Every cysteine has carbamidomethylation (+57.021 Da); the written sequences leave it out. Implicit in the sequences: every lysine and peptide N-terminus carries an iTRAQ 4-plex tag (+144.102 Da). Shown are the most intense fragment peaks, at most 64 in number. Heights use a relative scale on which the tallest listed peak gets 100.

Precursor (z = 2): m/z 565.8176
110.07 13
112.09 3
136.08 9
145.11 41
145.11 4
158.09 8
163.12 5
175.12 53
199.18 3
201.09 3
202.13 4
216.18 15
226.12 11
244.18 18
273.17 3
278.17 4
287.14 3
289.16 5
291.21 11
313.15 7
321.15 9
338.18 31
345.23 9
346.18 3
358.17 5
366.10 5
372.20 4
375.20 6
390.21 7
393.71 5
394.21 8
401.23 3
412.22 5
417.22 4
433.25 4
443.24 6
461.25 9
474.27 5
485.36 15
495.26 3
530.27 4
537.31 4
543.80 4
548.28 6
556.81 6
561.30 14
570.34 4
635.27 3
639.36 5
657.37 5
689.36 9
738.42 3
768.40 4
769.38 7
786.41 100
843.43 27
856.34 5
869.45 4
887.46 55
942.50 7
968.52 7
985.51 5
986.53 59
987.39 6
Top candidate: VTPQSVAER
Probability: 99%
Modified residues: only the fixed ones
Calculated mass: 1129.6213 Da
Precursor mass error: -0.6 ppm
Share of listed intensity explained: 57%
Bonds covered: 7 of 8
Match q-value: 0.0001
From protein: RIKEN cDNA 2810408A11 gene (2810408A11Rik, Q6NSU2)
Peak identities: 112.09: imm. R-17; 145.11: tag ion; 158.09: y1-17; 175.12: y1; 201.09: internal-AE; 216.18: a1; 226.12: internal-PQ; 244.18: b1; 287.14: y2-17; 313.15: internal-PQS; 345.23: b2; 358.17: y3-17; 375.20: y3; 393.71: y7^2+; 412.22: internal-PQSV; 474.27: y4; 556.81: p-18^2+; 561.30: y5; 570.34: b4; 639.36: b5-18; 657.37: b5; 689.36: y6; 738.42: b6-18; 768.40: y7-18; 769.38: y7-17; 786.41: y7; 869.45: y8-18; 887.46: y8

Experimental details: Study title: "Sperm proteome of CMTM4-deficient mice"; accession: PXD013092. Organism: Mus musculus. Peptides were produced with trypsin as the protease. Data were collected on Q Exactive.